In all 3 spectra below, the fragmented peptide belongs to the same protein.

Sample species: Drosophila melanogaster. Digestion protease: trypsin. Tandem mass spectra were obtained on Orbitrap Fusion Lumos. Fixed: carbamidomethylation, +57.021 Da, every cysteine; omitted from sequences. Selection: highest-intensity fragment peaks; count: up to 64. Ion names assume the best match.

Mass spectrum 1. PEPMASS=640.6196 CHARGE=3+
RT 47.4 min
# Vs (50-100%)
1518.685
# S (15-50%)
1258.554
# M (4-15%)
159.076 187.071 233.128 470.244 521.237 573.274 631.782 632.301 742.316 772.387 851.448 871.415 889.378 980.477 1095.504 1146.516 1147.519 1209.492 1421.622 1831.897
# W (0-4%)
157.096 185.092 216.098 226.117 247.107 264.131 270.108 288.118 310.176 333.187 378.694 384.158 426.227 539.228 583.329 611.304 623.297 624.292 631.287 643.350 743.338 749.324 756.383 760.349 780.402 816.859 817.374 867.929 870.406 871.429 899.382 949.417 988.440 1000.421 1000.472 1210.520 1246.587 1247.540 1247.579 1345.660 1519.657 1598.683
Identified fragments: 159.076 a2 | 187.071 b2 | 216.098 internal-TN | 270.108 b3-H2O | 288.118 b3 | 310.176 y2 | 384.158 b4-H2O | 426.227 y7(2+) | 643.350 y5 | 780.402 y6 | 816.859 y13(2+) | 851.448 y7 | 980.477 y8 | 1095.504 y9 | 1258.554 y10 | 1421.622 y11 | 1518.685 y12
ID: DATNPYYDEAHSFVYK
ID confidence: confident
Likely interfering peptide: SPQLM[Oxidation]VVFEDGDLHSAR/3 at m/z 639.64, with 185.092 b2 | 333.187 y3 | 470.244 y4 | 583.329 y5 | 870.406 y8 | 1146.516 y10

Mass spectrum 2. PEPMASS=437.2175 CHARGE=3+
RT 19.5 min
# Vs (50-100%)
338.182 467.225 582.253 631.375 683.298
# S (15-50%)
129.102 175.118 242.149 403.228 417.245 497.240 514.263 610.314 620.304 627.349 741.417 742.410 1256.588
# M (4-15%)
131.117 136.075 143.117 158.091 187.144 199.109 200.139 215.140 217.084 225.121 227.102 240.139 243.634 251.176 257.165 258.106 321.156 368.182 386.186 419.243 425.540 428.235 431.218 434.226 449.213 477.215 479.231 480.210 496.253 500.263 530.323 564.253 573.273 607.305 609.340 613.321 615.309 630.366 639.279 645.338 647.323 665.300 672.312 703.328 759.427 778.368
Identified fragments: 136.075 immonium Y | 158.091 y1-NH3 | 175.118 y1 | 187.144 internal-LT-CO | 215.140 internal-LT | 217.084 internal-TD | 240.139 b2-NH3 | 242.149 internal-QL | 257.165 b2 | 321.156 y2-NH3 | 338.182 y2 | 431.218 parent-H2O(3+) | 449.213 y3-H2O | 467.225 y3 | 496.253 b4-H2O | 497.240 b4-NH3 | 514.263 b4 | 582.253 y4 | 609.340 b5-H2O | 610.314 b5-NH3 | 627.349 b5 | 665.300 y5-H2O | 683.298 y5 | 778.368 y6-H2O
ID: KQEQLTDEYR
ID confidence: confident

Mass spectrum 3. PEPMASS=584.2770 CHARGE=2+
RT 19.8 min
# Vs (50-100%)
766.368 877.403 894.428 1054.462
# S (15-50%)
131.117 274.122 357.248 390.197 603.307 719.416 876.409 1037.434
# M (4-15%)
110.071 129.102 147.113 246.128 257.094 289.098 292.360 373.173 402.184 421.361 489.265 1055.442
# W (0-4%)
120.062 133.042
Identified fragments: 129.102 y1-H2O | 133.042 immonium C(cam) | 147.113 y1 | 246.128 a2 | 274.122 b2 | 289.098 internal-CQ | 373.173 y3-NH3 | 390.197 y3 | 402.184 b3 | 489.265 y4 | 603.307 y5 | 766.368 y6 | 876.409 y7-H2O | 877.403 y7-NH3 | 894.428 y7 | 1037.434 y8-NH3 | 1054.462 y8
ID: LCQYNVNEK
ID confidence: confident

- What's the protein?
  Glutathione S transferase T1 (GstT1, Q7K0B6).

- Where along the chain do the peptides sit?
  KQEQLTDEYR (39-48), LCQYNVNEK (181-189), DATNPYYDEAHSFVYK (203-218).

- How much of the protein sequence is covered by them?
  Of the 228 residues in the protein, the peptides cover 35, or 15%.